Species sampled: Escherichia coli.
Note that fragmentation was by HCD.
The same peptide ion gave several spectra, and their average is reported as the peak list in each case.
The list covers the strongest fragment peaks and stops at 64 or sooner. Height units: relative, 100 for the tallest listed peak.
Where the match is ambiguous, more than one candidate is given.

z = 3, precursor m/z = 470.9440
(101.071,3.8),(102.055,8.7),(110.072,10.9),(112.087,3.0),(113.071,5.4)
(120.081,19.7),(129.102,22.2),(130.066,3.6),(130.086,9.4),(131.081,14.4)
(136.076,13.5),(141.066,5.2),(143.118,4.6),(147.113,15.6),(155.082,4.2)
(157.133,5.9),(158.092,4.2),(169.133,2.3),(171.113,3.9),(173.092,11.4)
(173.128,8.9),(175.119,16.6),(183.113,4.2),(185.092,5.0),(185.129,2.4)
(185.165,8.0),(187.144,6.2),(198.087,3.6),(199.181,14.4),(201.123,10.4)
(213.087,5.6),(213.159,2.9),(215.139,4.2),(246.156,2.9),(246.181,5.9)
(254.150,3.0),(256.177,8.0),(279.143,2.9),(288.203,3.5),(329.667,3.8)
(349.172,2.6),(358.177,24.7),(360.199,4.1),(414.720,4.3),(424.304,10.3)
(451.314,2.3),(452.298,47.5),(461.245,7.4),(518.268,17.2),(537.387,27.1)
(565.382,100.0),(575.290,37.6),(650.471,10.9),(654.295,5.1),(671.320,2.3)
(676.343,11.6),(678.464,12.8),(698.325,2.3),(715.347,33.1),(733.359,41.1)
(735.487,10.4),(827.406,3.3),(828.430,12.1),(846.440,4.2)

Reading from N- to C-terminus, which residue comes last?
Arginine [R].

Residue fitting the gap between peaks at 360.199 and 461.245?
Difference 101.046, in line with threonine (T) (residue mass 101.048).

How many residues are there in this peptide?
Residue count: 14.

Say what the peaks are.
175.119 is y1, 246.156 is y2, 360.199 is y3, 461.245 is y4, 518.268 is y5, 575.290 is y6, 676.343 is y7, 733.359 is y8, 846.440 is y9, 256.177 is b2, 452.298 is b4, 565.382 is b5, 678.464 is b6, 735.487 is b7, 158.092 is y1-NH3, 279.143 is y6-H2O++, 329.667 is y7-H2O++, 715.347 is y8-H2O, 358.177 is y8-H2O++, 828.430 is y9-H2O, 414.720 is y9-H2O++, 120.081 is b2-NH3++, 424.304 is a4, 537.387 is a5, 650.471 is a6, 143.118 is IG-CO internal, 171.113 is IG internal, 185.165 is VL-CO internal, 213.159 is VL internal, 112.087 is imm R-NH3

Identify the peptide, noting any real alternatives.
RVPVLIGTGGTNAR
Conf.: 0.99
Other possibilities: none found

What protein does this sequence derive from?
Putative 2-dehydro-3-deoxy-D-gluconate aldolase YagE (yagE, P75682), residues 75 to 88.

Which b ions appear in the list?
b2, b4, b5, b6 and b7.

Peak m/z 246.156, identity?
The ion at m/z 246.156 is y2, corresponding to the last 2 residues (AR), charge 1+.